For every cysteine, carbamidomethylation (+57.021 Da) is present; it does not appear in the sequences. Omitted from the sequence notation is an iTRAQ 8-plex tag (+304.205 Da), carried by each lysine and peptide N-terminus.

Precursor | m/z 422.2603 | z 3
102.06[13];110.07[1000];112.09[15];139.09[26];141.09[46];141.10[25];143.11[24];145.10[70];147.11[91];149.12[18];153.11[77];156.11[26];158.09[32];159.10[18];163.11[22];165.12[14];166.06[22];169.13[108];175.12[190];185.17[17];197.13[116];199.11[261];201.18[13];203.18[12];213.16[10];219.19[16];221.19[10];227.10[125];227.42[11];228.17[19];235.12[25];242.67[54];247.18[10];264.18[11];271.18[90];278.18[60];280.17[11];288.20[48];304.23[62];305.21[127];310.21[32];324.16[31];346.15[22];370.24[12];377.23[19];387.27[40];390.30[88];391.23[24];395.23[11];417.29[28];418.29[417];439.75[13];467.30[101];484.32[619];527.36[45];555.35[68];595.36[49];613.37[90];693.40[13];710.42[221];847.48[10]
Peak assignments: [(110.07, "H immonium"), (484.32, "y4"), (418.29, "b1"), (199.11, "int. PE-CO"), (710.42, "y6"), (175.12, "y1"), (227.10, "int. PE"), (197.13, "int. PV"), (169.13, "int. PV-CO"), (467.30, "y4-NH3"), (271.18, "y2-NH3"), (613.37, "y5"), (390.30, "a1"), (555.35, "b2"), (278.18, "b2++"), (242.67, "y4++"), (595.36, "y5-H2O"), (288.20, "y2"), (527.36, "a2"), (387.27, "y3"), (310.21, "int. PVI"), (158.09, "y1-NH3"), (324.16, "int. PEP"), (235.12, "int. HP"), (391.23, "b4++"), (185.17, "int. VI-CO"), (112.09, "R-NH3 immonium"), (693.40, "y6-NH3"), (439.75, "b5++"), (102.06, "E immonium"), (370.24, "y3-NH3"), (847.48, "y7"), (213.16, "int. VI")]
Peptide call: IHPEPVIR [0.99]
Calculated mass: 1263.7606 Da
Bonds covered: 7 of 7
Order not shown by the fragments: none

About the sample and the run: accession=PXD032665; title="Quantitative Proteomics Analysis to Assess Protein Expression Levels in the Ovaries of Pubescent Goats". The sample was sourced from Capra hircus. Conditions of this sample: strain: Anhui white goat; material: ovary; itraq mix: prepubertal and pubertal ovaries. Enzyme: trypsin. Data acquired on Q Exactive HF.